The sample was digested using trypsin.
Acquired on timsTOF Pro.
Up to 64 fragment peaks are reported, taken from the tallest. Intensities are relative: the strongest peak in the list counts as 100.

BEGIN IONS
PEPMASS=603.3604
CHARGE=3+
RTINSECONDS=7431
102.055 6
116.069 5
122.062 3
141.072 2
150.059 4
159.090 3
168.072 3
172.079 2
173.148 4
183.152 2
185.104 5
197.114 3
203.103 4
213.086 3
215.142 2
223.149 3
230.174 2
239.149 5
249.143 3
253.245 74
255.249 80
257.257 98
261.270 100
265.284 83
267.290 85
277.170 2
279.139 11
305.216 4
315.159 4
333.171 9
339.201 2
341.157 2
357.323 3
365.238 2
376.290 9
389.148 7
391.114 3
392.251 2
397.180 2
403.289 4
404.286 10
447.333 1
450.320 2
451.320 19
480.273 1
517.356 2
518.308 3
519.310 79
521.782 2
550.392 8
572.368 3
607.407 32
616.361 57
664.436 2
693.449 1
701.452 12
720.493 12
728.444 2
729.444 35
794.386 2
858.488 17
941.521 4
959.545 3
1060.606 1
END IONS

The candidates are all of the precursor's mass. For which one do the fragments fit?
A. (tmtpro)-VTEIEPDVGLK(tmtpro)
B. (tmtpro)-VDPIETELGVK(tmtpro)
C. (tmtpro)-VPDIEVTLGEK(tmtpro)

(B)

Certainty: very high
Peak labels: Imm-E 102.055, intact tag 305.216, a1 376.290, b1 404.286, y1 451.320, b2 519.310, y2 550.392, y3 607.407, b3 616.361, a4 701.452, y4 720.493, b4 729.444, b5 858.488, b6-H2O 941.521, b6 959.545